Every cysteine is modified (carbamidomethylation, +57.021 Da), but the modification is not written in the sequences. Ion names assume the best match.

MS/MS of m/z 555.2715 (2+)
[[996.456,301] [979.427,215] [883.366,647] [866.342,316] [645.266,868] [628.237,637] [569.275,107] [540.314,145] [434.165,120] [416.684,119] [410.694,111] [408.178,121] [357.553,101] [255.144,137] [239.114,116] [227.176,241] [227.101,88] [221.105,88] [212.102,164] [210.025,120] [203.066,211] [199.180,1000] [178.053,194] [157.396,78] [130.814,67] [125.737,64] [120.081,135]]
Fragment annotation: 883.366 y(7), 996.456 y(8), 227.176 b(2), 866.342 y(7)-NH3, 979.427 y(8)-NH3, 199.180 a(2)
Rank 1: LLGM[Oxidation]VM[Oxidation]EER
Confidence in the match: highly likely
Alternative assignments: none found
Modifications: oxidation on M4 and oxidation on M6 | Chemical formula: C45H80N12O16S2 | Monoisotopic mass: 1108.5257 Da | Error: +2.5 ppm | Bond coverage: 2 of 8 | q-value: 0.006 | Observed mass: 1108.528 Da

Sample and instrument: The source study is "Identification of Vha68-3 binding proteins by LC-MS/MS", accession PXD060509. The biological material was derived from Drosophila melanogaster. Digestion: trypsin. Recorded on Orbitrap Fusion Lumos. Fragment peaks have been charge-reduced to 1+ wherever their charge could be determined.